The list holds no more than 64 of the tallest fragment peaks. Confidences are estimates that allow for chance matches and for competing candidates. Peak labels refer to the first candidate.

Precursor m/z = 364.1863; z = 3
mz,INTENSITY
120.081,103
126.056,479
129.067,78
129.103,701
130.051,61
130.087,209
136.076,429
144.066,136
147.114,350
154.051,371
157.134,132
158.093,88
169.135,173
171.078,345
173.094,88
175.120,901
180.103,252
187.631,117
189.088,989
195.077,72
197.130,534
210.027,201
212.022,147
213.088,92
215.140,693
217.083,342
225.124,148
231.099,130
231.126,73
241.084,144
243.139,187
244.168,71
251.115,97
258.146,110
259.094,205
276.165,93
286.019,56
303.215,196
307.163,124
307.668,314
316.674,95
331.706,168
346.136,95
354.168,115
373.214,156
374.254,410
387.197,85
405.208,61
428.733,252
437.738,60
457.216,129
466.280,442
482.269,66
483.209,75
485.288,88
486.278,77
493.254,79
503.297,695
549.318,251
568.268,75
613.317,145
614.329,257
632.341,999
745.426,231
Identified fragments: 158.093 y1-NH3+ | 175.120 y1+ | 187.631 y3++ | 189.088 a2+ | 217.083 b2+ | 231.099 int EE-CO | 241.084 int EE-H2O | 259.094 int EE | 303.215 y2+ | 307.668 y5-H2O++ | 316.674 y5++ | 373.214 y6++ | 374.254 y3+ | 428.733 y7-H2O++ | 437.738 y7++ | 485.288 y4-H2O+ | 493.254 y8-H2O++ | 503.297 y4+ | 614.329 y5-H2O+ | 632.341 y5+ | 745.426 y6+
Likeliest peptide: SEELEEAKR
Confidence: very strong
Elemental formula: C44H75N13O19; Monoisotopic mass: 1089.5302 Da; Intensity explained: 45%; Cleavages seen: 7 of 8; Residues the ladder does not order: S1-E2

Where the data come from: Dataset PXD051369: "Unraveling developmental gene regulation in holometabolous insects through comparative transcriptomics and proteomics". In terms of species, the sample is from Bombyx mori. Recorded for this sample: material: whole animal; time: egg, freshly laid (white); stage: egg. Proteins were digested with trypsin. Peptides were fragmented with HCD and the spectra were recorded on Orbitrap Exploris 480.